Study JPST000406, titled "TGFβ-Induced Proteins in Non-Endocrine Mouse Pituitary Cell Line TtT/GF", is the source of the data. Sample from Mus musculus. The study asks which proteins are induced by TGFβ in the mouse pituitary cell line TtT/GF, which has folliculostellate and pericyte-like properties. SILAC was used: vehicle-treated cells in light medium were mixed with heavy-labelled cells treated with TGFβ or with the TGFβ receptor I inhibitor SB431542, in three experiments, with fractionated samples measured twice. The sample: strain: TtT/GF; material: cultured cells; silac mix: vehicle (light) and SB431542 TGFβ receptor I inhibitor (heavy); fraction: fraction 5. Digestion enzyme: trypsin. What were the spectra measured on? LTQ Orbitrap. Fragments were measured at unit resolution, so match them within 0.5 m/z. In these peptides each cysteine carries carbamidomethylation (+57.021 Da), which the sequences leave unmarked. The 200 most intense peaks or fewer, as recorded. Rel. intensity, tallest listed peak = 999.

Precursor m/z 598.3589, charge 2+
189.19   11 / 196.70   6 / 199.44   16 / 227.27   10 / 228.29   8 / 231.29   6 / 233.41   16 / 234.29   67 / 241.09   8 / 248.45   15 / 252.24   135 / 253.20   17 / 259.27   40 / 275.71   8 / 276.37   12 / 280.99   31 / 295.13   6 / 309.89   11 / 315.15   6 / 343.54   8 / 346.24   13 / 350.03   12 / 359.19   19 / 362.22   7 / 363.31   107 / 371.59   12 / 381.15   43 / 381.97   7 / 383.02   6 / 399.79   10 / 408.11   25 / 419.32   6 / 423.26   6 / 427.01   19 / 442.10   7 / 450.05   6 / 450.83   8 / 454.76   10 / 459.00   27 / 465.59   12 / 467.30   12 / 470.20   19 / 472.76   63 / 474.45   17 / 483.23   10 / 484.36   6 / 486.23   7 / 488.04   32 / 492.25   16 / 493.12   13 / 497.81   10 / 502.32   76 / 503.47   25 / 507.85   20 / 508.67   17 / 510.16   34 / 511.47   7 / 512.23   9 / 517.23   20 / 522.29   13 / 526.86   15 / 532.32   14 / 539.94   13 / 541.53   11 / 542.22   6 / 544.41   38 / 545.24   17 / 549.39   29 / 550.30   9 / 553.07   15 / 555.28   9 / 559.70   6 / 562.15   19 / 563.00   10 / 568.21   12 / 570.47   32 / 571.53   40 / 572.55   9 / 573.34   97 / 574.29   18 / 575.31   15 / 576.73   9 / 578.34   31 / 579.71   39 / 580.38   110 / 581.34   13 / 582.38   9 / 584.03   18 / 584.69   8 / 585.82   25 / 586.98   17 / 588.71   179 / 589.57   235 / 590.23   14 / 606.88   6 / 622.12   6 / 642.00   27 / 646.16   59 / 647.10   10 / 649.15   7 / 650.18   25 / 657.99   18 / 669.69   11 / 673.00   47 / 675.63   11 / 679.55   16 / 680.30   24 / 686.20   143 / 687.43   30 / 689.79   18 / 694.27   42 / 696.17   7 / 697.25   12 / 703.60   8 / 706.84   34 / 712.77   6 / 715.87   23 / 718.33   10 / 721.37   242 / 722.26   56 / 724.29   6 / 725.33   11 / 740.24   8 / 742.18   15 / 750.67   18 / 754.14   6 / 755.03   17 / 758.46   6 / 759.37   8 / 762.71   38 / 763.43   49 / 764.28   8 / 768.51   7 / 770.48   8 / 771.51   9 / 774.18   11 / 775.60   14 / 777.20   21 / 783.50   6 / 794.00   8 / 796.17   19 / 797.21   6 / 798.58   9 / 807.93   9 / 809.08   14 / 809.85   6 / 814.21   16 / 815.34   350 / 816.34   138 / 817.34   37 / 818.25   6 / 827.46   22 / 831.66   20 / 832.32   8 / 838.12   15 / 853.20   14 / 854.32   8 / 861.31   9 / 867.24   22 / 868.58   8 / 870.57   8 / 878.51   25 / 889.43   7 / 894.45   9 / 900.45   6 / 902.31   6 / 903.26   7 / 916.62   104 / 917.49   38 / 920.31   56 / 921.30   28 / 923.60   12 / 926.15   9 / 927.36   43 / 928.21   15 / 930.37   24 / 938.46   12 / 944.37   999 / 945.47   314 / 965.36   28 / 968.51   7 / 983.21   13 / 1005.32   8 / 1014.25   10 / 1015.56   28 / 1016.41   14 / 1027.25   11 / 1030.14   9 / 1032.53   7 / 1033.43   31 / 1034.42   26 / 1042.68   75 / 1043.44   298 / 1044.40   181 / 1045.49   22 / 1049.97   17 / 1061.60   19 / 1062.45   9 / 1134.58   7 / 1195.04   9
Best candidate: R(+6)LPEAIEEVK(+6)
Match confidence: 0.99
Formula: C40[13C]12H90N14O17; Mass error: +1.8 ppm; Explained intensity: 50%; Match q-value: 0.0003; Protein: Glyoxylate reductase/hydroxypyruvate reductase (Grhpr, Q91Z53); Position in protein: 125-134; Organism: Mus musculus; Precursor neutral mass: 1194.703 Da; Order taken from the database: P3-E4
Peaks accounted for:
944.37: b8
815.34: b7
945.47: b8 isotope
1043.44: b9
589.57: p-H2O++
1044.40: b9 isotope
686.20: b6
816.34: b7 isotope
252.24: y2
363.31: y3-H2O
573.34: b5
502.32: b4
920.31: y8
927.36: b8-NH3
381.15: y3
694.27: y6
510.16: y4
1033.43: y9
921.30: y8 isotope
503.47: b4 isotope
574.29: b5 isotope
928.21: b8-NH3 isotope
381.97: y3 isotope